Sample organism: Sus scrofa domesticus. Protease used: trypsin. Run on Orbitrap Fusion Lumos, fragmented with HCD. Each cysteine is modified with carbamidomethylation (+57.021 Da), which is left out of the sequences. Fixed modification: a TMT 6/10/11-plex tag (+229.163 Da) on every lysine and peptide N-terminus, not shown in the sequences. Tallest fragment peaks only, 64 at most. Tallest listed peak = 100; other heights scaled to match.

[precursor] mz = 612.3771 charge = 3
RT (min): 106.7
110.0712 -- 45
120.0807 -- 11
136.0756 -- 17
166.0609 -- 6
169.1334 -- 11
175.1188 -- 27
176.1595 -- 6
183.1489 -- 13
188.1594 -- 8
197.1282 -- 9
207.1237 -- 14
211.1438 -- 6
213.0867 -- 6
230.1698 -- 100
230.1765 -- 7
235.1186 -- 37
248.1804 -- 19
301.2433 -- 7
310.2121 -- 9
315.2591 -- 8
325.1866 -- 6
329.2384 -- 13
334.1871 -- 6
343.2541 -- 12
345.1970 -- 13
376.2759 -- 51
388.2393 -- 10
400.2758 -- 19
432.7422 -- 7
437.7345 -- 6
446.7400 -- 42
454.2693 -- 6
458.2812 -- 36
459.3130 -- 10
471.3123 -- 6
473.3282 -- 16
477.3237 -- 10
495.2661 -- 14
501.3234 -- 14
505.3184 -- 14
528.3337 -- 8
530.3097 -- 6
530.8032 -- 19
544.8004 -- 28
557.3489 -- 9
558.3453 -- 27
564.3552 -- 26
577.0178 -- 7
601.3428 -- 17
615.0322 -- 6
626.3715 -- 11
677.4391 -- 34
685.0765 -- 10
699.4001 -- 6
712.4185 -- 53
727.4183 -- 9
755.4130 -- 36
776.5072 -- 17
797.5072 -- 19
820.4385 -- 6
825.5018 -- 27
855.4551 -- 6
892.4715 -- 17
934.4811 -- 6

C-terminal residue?
It is lysine (K).

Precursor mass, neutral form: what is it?
The neutral mass is 1834.109 Da, from (m/z − 1.00728) × 3.

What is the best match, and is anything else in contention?
SALGPGIPHVISTK (99%)

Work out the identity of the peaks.
376.2759  y1
477.3237  y2
564.3552  y3
677.4391  y4
776.5072  y5
388.2393  b2
501.3234  b3
558.3453  b4
712.4185  b6
825.5018  b7
530.3097  b9^2+
459.3130  y2-H2O
473.3282  a3
797.5072  a7
325.1866  int LGPG
334.1871  int PHV
601.3428  int PGIPHV
110.0712  imm. H
230.1698  tag ion

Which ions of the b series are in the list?
b2, b3, b4, b6, b7 and b9.